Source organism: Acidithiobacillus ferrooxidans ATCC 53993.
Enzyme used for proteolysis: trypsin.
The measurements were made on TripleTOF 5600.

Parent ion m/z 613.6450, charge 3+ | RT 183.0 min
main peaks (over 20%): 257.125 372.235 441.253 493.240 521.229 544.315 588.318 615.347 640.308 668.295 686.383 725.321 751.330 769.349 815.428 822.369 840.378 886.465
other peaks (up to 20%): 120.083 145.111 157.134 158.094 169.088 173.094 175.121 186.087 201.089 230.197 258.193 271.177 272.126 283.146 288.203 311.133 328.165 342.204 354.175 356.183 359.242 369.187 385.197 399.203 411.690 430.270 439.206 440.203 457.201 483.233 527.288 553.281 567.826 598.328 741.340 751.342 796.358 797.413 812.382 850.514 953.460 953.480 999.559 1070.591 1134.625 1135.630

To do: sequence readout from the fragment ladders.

Given a precursor m/z of 613.6450 and a charge of 3+, the neutral mass equals 1837.913 Da.

Series: y; read from: C-terminus; start: water plus a proton (19.018):
y1 175.121: +156.103 = R
y2 288.203: +113.082 = L/I
y3 359.242: +71.039 = A
y4 430.270: +71.028 = A
y5 544.315: +114.045 = N
y6 615.347: +71.032 = A
y7 686.383: +71.036 = A
y8 815.428: +129.045 = E
y9 886.465: +71.037 = A
y10 999.559: +113.094 = L/I
y11 1070.591: +71.032 = A
From the end of the y ladder to the whole peptide (MH+): 768.33 = a gap, not read here

b ions: N-terminus first, starting mass one proton (1.007):
b1 258.193: +257.186 = L/I with the terminal +144.10
b2 372.235: +114.042 = N
b3 521.229: +148.994 = C(+45.99)
b4 668.295: +147.066 = F
b5 769.349: +101.054 = T
b6 840.378: +71.029 = A
b7 953.480: +113.102 = L/I

We match the spectrum to (+144.10)-INC(+45.99)FTALAEAANAAIR, calculated mass 1837.930 Da. Telling L from I takes more than these masses.

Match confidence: very strong, 99%
Peak annotations: 815.428 y8, 686.383 y7, 840.378 b6, 886.465 y9, 822.369 b6-18, 615.347 y6, 521.229 b3, 769.349 b5, 668.295 b4, 257.125 AAN internal, 493.240 a3, 372.235 b2, 544.315 y5, 527.288 y5-17, 797.413 y8-18, 258.193 b1, 120.083 imm(F), 175.121 y1, 430.270 y4, 751.342 b5-18, 999.559 y10, 186.087 AN internal, 288.203 y2, 271.177 y2-17, 158.094 y1-17, 359.242 y3, 230.197 a1, 812.382 a6, 598.328 y6-17, 953.480 b7, 1070.591 y11